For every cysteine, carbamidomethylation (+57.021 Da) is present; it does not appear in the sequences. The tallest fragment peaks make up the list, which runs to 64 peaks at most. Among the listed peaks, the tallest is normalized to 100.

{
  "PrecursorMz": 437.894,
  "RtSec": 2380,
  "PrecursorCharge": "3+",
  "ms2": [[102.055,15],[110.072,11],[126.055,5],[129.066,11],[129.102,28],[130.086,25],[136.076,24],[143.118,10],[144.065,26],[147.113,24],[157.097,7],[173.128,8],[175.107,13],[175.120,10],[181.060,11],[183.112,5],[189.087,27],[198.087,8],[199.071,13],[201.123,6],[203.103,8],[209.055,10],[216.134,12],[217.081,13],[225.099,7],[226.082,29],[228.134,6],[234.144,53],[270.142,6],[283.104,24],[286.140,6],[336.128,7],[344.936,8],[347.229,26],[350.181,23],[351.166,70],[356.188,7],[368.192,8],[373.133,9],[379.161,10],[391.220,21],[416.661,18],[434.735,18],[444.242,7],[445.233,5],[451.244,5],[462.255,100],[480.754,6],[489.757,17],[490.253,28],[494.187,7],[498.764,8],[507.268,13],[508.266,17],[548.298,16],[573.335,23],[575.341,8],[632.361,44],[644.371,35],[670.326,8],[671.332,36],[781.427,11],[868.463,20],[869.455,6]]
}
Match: DTVQSHAGEVIR
Confidence: 99%
Formula: C54H90N18O20
Calculated monoisotopic mass: 1310.6579 Da
Matched intensity: 27%
Backbone bonds with an ion: 7 of 11
Protein: Spore copper-dependent laccase (Outer coat) (BATR1942_00660, A0ABN3Z8T9)
Residues: 465-476
Precursor neutral mass: 1310.660 Da
Stretches of unproven order: D1-T2, G8-I11
Ions assigned: 175.120 y1 | 573.335 y5 | 644.371 y6 | 781.427 y7 | 391.220 y7(2+) | 868.463 y8 | 434.735 y8(2+) | 498.764 y9(2+) | 548.298 y10(2+) | 217.081 b2 | 489.757 y9-H2O(2+) | 490.253 y9-NH3(2+) | 199.071 b2-H2O | 189.087 a2 | 286.140 GEV internal | 102.055 imm(E) | 110.072 imm(H)

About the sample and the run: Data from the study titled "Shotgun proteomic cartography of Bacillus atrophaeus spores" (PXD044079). The sample material stems from Bacillus atrophaeus ATCC 9372. The sample: strain: ATCC 9372; material: spores; extract: SDS-PAGE single band, trypsin digest. Proteolysis: trypsin. Recorded on Q Exactive HF.